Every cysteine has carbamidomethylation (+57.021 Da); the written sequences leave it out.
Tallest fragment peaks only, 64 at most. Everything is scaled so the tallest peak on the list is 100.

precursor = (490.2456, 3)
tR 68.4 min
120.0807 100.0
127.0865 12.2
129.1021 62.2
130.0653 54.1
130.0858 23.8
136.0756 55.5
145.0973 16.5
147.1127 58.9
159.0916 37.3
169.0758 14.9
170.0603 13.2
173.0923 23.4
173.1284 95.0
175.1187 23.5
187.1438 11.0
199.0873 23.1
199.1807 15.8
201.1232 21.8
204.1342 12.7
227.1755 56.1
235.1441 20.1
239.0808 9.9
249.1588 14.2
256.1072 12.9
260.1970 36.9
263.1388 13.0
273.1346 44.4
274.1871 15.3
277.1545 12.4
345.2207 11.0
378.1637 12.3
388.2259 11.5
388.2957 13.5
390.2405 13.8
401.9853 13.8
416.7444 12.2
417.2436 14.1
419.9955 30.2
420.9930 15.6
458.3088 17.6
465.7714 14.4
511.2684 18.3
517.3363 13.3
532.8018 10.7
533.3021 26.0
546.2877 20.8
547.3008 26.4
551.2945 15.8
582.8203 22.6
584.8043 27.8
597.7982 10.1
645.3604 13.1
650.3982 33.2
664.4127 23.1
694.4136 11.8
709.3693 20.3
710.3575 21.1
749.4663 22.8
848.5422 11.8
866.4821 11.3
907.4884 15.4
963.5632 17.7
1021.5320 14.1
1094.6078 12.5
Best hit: NWFNDQFEKLK, 0.99
Monoisotopic mass: 1467.7147 Da | Error: +0.2 ppm | Explained intensity: 32% | Cleavages seen: 7 of 10 | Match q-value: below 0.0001 | Species: Dicentrarchus labrax | Neutral mass: 1467.715 Da | Residues the ladder does not order: N1-W2, D5-F7
Annotated peaks:
120.0807,imm. F
129.1021,y1-H2O
130.0858,y1-NH3
147.1127,y1
159.0916,imm. W
260.1970,y2
273.1346,a2
388.2259,y6-NH3 2+
388.2957,y3
511.2684,y8 2+
517.3363,y4
584.8043,y9 2+
907.4884,y7
1021.5320,y8
Probable co-eluting peptide: TVTAMDVVYALKR/3 at m/z 489.61, with y1 175.1187, b2 201.1232, y5 650.3982, y6 749.4663, y8 963.5632, y9 1094.6078

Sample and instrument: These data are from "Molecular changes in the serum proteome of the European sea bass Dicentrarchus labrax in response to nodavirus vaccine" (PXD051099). Sample species: Dicentrarchus labrax. Experimental condition: material: blood serum. Protein cleavage by trypsin. Instrument = Orbitrap Exploris 480.